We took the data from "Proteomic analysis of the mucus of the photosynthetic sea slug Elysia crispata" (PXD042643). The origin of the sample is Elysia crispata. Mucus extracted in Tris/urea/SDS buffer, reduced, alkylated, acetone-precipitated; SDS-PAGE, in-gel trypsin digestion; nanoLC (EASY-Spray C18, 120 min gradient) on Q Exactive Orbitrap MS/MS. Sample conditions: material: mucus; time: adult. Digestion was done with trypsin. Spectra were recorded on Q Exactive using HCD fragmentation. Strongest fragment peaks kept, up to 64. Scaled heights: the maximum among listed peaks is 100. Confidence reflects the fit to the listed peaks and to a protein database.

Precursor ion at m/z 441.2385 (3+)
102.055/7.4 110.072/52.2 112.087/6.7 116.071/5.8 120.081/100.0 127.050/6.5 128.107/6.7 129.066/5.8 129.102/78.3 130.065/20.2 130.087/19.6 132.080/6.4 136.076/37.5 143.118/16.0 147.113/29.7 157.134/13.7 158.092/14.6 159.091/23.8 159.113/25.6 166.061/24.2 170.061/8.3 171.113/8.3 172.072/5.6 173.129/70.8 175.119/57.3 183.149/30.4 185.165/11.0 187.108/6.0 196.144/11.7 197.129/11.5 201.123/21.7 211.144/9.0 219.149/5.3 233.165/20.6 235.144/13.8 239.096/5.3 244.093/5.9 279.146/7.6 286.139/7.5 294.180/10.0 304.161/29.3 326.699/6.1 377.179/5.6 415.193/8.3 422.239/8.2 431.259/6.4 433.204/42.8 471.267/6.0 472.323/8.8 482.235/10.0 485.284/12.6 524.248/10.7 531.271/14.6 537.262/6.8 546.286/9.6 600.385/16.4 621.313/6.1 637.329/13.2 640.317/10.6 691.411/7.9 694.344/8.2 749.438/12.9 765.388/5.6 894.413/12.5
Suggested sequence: SIVKEDLDGAFK 99%
Modifications: none; Molecular formula: C59H96N14O20; Calculated monoisotopic mass: 1320.6925 Da; Precursor mass error: +0.9 ppm; Explained intensity: 34%; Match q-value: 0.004; From protein: HSac2 domain-containing protein (RRG08_008695, A0AAE1CK87); Observed mass: 1320.694 Da
Fragment assignments: 102.055 = Imm-E, 120.081 = Imm-F, 129.102 = y1-H2O, 130.087 = y1-NH3, 147.113 = y1, 173.129 = a2, 201.123 = b2, 244.093 = int. DGA, 286.139 = int. LDG, 294.180 = y2, 422.239 = y4, 537.262 = y5, 894.413 = y8